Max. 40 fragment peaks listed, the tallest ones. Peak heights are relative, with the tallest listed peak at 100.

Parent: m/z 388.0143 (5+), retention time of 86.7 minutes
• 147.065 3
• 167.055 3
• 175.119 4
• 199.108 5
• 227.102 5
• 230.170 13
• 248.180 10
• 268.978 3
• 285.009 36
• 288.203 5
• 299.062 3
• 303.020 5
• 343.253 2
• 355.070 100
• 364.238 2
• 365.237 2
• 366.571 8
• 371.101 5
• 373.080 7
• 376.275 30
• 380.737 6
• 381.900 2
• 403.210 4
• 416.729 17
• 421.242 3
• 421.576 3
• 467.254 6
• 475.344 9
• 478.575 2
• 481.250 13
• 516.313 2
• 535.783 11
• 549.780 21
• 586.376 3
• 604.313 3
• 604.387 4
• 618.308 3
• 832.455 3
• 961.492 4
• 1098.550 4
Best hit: (+229.16)-FRPSDEHHPEVK(+229.16) (prob. 0.99)
Molecular formula: C81[13C]8H136N22[15N]2O24
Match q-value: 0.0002
Protein match: Phospholysine phosphohistidine inorganic pyrophosphate phosphatase (LHPP, Q9H008)
Species: Homo sapiens
Residues the ladder does not order: F1-D5
Interpreted peaks: {"intact tag": 230.170, "y1": 376.275, "b5^2+": 416.729, "y2": 475.344, "b6^2+": 481.250, "b2-NH3": 516.313, "b7^2+": 549.780, "y3-H2O": 586.376, "y3": 604.387, "b8^2+": 618.308, "b5": 832.455, "b6": 961.492, "b7": 1098.550}

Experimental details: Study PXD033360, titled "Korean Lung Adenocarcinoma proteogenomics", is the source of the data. The specimen is from Homo sapiens. Recorded for this sample: material: lung tissue; clinical group: never-smoker lung adenocarcinoma without EGFR or ALK alteration; extract: tryptic peptides, high-pH reversed-phase fraction, global proteome; fraction: 10. Enzyme: trypsin. MS instrument: Q Exactive | fragmentation: HCD.